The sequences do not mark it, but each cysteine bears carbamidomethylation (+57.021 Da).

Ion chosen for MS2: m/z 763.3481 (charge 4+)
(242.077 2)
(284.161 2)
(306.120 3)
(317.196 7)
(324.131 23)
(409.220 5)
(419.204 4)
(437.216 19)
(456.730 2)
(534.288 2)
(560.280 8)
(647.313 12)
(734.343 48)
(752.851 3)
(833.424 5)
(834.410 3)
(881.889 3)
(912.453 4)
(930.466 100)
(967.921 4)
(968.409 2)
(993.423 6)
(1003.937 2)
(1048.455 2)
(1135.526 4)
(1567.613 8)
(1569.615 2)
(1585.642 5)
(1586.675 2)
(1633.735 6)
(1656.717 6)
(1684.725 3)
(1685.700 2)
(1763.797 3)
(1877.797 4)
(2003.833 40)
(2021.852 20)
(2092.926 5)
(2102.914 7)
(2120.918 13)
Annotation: [(317.20, "y3 +AAR"), (560.28, "y6 +GAD"), (647.31, "y7 +S"), (734.34, "y8 +S"), (833.42, "y9 +V"), (930.47, "y10 +P"), (324.13, "b3 +EGH"), (437.22, "b4 +L"), (1135.53, "b11"), (752.85, "b15²⁺"), (1633.74, "b16 +E"), (881.89, "b17²⁺ +E"), (1877.80, "b18 +D"), (967.92, "b19²⁺ +G"), (2021.85, "b20 +S"), (2120.92, "b21 +V"), (912.45, "y10-H2O"), (456.73, "y10-H2O²⁺"), (306.12, "b3-H2O"), (419.20, "b4-H2O"), (2003.83, "b20-H2O"), (2102.91, "b21-H2O"), (409.22, "a4"), (2092.93, "a21"), (284.16, "int(SVP)")]
Rank 1: EGHLPDSGEGRPGQSEEDGSVPVSSGADAAR
Reliability: 0.99
Modifications: none | Elemental formula: C122H192N40O52 | Calculated monoisotopic mass: 3049.3609 Da | Precursor error: +0.8 ppm | Intensity explained: 87% | From protein: Metabolite transport protein CsbC (csbC2, A0ABY3ZAZ7)

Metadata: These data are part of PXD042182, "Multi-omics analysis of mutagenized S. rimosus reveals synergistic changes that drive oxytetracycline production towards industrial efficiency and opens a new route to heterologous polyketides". Organism of origin: Streptomyces rimosus subsp. rimosus. Sample details: material: cells. The enzyme used for digestion was trypsin. Spectra were acquired on Q Exactive HF. The software merged each recognised isotope cluster into one peak at charge 1.